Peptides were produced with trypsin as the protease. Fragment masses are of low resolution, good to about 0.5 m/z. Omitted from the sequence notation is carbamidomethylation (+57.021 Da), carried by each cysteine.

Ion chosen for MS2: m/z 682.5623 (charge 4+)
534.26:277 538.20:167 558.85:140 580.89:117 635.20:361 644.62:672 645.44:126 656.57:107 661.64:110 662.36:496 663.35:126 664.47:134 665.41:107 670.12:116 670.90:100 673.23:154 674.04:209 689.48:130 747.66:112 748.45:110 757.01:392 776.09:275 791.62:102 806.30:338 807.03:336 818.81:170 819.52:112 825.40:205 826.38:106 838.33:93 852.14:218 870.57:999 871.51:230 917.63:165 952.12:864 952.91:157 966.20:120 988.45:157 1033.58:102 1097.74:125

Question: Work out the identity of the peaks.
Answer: 534.26 = y4; 662.36 = y5 +Q; 825.40 = y6 +Y; 988.45 = y7 +Y; 558.85 = y8++ +Q; 757.01 = b14++; 806.30 = b15++ +V; 870.57 = b16++ +Q; 952.12 = b17++ +Y; 635.20 = b17+++; 1033.58 = b18++ +Y; 1097.74 = b19++ +Q; 663.35 = y5 M+1

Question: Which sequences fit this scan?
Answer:
  HAVASDGYDCVHSLVQYYQMEVR (very high, 99%)

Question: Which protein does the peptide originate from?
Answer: NCK-interacting protein with SH3 domain (CGI_10018668, K1QU17), residues 458 to 480; the same sequence is also encoded elsewhere (other genes: 1).

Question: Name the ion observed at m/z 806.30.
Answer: m/z 806.30 = b15++; the first 15 residues (HAVASDGYDCVHSLV), charge 2+.